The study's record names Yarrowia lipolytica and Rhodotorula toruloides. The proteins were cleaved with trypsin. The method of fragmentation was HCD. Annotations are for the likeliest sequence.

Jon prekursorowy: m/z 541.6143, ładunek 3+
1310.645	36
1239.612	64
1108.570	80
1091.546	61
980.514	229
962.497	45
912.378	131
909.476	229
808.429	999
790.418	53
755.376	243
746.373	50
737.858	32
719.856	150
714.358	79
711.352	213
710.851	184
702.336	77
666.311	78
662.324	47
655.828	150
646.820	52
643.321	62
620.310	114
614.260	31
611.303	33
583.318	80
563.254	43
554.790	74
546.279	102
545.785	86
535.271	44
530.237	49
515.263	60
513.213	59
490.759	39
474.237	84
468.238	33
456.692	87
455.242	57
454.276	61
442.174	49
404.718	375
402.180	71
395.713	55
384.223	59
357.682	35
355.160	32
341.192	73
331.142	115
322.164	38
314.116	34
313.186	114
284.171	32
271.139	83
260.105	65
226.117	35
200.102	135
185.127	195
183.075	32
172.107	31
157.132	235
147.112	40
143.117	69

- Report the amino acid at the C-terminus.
  Lysine, K.

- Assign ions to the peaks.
  147.112 is y1; 157.132 is a2; 172.107 is internal AQ-CO; 185.127 is b2; 200.102 is internal AQ; 226.117 is internal PQ; 260.105 is internal MQ; 271.139 is internal AQA; 284.171 is y2; 313.186 is b3; 331.142 is internal QAM; 341.192 is y3; 355.160 is internal PQE; 384.223 is b4; 395.713 is y7-H2O++; 402.180 is internal AQAM; 404.718 is y7++; 454.276 is y4; 455.242 is y8++; 490.759 is y9++; 515.263 is b5; 545.785 is y10-H2O++; 546.279 is y10-NH3++; 554.790 is y10++; 583.318 is y5; 611.303 is y11-H2O++; 620.310 is y11++; 643.321 is b6; 646.820 is y12-H2O++; 655.828 is y12++; 662.324 is internal PQELGH; 710.851 is y13-H2O++; 711.352 is y13-H2O++ iso1; 714.358 is b7; 719.856 is y13++; 746.373 is y14-H2O++; 755.376 is y14++; 790.418 is y7-H2O; 808.429 is y7; 909.476 is y8; 962.497 is y9-H2O; 980.514 is y9; 1091.546 is y10-NH3; 1108.570 is y10; 1239.612 is y11; 1310.645 is y12

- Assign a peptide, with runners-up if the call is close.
  IAQAMQATPQELGHK [0.99]

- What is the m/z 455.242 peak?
  The ion y8++ gives the peak at m/z 455.242; it corresponds to the last 8 residues (TPQELGHK), charge 2+.

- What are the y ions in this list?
  y1, y2, y3, y4, y5, y7, y8, y9, y10, y11, y12, y13 and y14.

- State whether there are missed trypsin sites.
  None were missed.

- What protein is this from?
  FGENESH: predicted gene_12.179 protein (FGENESH: predicted gene_12.179, A0A0K3CMF4, Rhodotorula toruloides), residues 23 to 37 (other genes whose proteins hold it: 1).